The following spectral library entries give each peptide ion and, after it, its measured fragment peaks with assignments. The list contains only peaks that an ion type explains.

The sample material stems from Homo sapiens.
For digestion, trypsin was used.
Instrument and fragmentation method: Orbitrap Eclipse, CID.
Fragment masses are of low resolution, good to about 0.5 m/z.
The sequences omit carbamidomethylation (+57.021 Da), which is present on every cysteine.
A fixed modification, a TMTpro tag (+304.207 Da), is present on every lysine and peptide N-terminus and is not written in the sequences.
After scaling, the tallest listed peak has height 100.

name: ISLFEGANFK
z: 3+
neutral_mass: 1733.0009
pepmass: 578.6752
masses: [356.68, 412.18, 418.33, 420.76, 447.85, 451.33, 452.31, 476.40, 485.38, 502.87, 511.90, 568.77, 598.39, 599.38, 618.43, 642.43, 695.43, 696.48, 712.41, 713.42, 765.48, 823.50, 824.51, 840.46, 894.55, 895.51, 951.59, 952.57, 1022.61, 1023.63]
heights: [8, 16, 3, 6, 9, 50, 7, 49, 3, 4, 56, 3, 26, 4, 6, 100, 16, 3, 15, 4, 11, 4, 1, 1, 17, 5, 4, 2, 6, 2]
label: ["y3^2", "y5-17^2 or y5-18^2", "b1", "y5^2", "b5^2", "y1", "y1 13C", "b6^2", "y6^2", "b7-18^2", "b7^2", "b8^2", "y2", "y2 13C", "b3", "b9^2", "y3-17", "y3-17 13C", "y3", "y3 13C", "b4", "y5-17", "y5-17 13C", "y5", "b5", "b5 13C", "b6", "b6 13C", "b7", "b7 13C"]
Est. probability: 99%

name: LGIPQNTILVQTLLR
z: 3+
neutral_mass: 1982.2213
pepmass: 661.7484
masses: [288.25, 401.29, 447.33, 502.41, 503.40, 506.03, 514.92, 562.50, 571.45, 588.42, 589.44, 628.05, 630.40, 631.47, 650.00, 677.64, 689.60, 698.66, 729.46, 730.54, 783.62, 792.25, 813.55, 839.79, 842.59, 843.59, 848.73, 905.25, 955.67, 956.68, 1028.59]
heights: [14, 6, 4, 15, 3, 21, 46, 100, 36, 53, 12, 51, 22, 9, 16, 24, 27, 35, 25, 12, 9, 23, 5, 71, 53, 22, 17, 29, 12, 6, 3]
label: ["y2", "y3", "a2", "y4", "y4 13C", "b7-18^2", "b7^2", "b8-18^2", "b8^2", "b3", "b3 13C", "b9^2", "y5", "y5 13C", "y11^2", "b10^2", "y12-18^2", "y12^2", "y6", "y6 13C", "y14^2", "b12^2", "b5", "b13-18^2", "y7", "y7 13C", "b13^2", "b14^2", "y8", "y8 13C", "b7"]
Est. probability: 99%

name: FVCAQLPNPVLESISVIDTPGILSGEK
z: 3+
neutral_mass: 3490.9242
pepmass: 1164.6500
masses: [451.36, 551.34, 552.91, 580.33, 603.52, 637.41, 711.42, 716.07, 724.44, 725.46, 772.67, 782.41, 810.59, 837.52, 838.51, 871.64, 880.55, 910.49, 911.47, 928.20, 937.33, 950.60, 971.69, 980.72, 1007.63, 1021.29, 1023.58, 1024.60, 1086.84, 1104.69, 1105.67, 1129.88, 1144.33, 1194.88, 1205.73, 1206.74, 1234.75, 1235.70, 1302.77, 1320.72, 1321.72, 1328.49, 1415.86, 1430.80, 1431.84, 1433.84, 1434.83, 1514.99, 1532.90, 1543.81, 1544.88, 1601.90, 1602.84, 1619.94, 1620.95, 1672.88, 1673.88, 1872.97, 1874.00]
heights: [6, 5, 16, 3, 6, 10, 4, 14, 21, 5, 22, 4, 4, 47, 9, 28, 5, 18, 6, 88, 13, 5, 16, 7, 10, 62, 55, 18, 42, 100, 41, 4, 10, 65, 19, 9, 21, 12, 15, 42, 17, 17, 12, 10, 6, 33, 20, 2, 3, 6, 4, 6, 3, 11, 7, 6, 5, 7, 7]
label: ["y1", "b2", "y8^2", "y2", "y9^2", "y3", "b3", "b10^2", "y4", "y4 13C", "b11^2", "b4", "y13^2", "y5", "y5 13C", "b13-18^2", "b13^2", "b5", "b5 13C", "b14-18^2", "b14^2", "y6", "b15-18^2", "b15^2", "y7", "b16-18^2", "b6", "b6 13C", "b17^2", "y8", "y8 13C", "y19^2", "b18^2", "b19^2", "y9", "y9 13C", "b8", "b8 13C", "y10-18", "y10", "y10 13C", "b22^2", "y11-18", "b10", "b10 13C", "y11", "y11 13C", "y12-18", "y12", "b11", "b11 13C", "y13-18", "y13-18 13C", "y13", "y13 13C", "b12", "b12 13C", "b14", "b14 13C"]
Est. probability: 99%

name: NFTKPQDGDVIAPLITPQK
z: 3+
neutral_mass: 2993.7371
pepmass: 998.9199
masses: [451.33, 550.55, 676.43, 677.41, 720.55, 777.48, 806.39, 856.09, 890.59, 891.55, 912.71, 939.17, 948.24, 1053.28, 1099.70, 1100.69, 1101.68, 1109.85, 1151.34, 1160.38, 1164.80, 1171.70, 1172.73, 1284.79, 1285.80, 1383.86, 1384.85, 1555.91, 1556.91, 1823.95, 1824.90, 1894.99]
heights: [3, 7, 31, 8, 25, 21, 17, 23, 7, 3, 44, 5, 100, 14, 8, 39, 18, 26, 8, 23, 2, 13, 5, 5, 3, 5, 3, 4, 3, 2, 2, 4]
label: ["y1", "b4^2", "y3", "y3 13C", "b7^2", "y4", "b9^2", "b10^2", "y5", "y5 13C", "b11^2", "b12-18^2", "b12^2", "b14^2", "b4", "y7", "y7 13C", "b15^2", "b16-18^2", "b16^2", "y16^2", "y8", "y8 13C", "y9", "y9 13C", "y10", "y10 13C", "y12", "y12 13C", "b11", "b11 13C", "b12"]
Est. probability: 99%